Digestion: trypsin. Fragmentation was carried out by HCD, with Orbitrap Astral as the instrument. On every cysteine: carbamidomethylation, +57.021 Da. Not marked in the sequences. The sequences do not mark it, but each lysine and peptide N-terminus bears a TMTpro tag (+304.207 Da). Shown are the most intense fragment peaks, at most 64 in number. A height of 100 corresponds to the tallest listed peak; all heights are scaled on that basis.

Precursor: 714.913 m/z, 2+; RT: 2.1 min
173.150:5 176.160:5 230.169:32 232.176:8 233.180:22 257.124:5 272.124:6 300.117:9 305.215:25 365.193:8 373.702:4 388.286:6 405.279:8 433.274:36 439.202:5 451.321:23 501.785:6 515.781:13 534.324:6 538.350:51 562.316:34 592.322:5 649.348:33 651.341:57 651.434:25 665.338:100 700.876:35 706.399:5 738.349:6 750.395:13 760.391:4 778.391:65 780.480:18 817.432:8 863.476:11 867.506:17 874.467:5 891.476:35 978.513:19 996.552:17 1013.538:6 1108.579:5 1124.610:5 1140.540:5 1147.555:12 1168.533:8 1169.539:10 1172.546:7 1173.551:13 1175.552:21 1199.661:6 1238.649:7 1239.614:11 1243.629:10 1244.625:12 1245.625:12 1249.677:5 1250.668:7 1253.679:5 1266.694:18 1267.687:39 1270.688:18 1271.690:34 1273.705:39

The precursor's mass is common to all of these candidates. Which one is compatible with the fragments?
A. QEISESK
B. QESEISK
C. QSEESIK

It's B: QESEISK. How many b and y ions match? 8 for A, 12 for B and 8 for C.

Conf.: 0.98
Identified fragments:
- whole tag, 305.22
- a1, 405.28
- b1, 433.27
- y1, 451.32
- a2, 534.32
- y2, 538.35
- b2, 562.32
- b3, 649.35
- y3, 651.43
- parent-NH3++, 706.40
- a4, 750.40
- b4, 778.39
- y4, 780.48
- a5, 863.48
- y5, 867.51
- b5, 891.48
- b6, 978.51
- y6, 996.55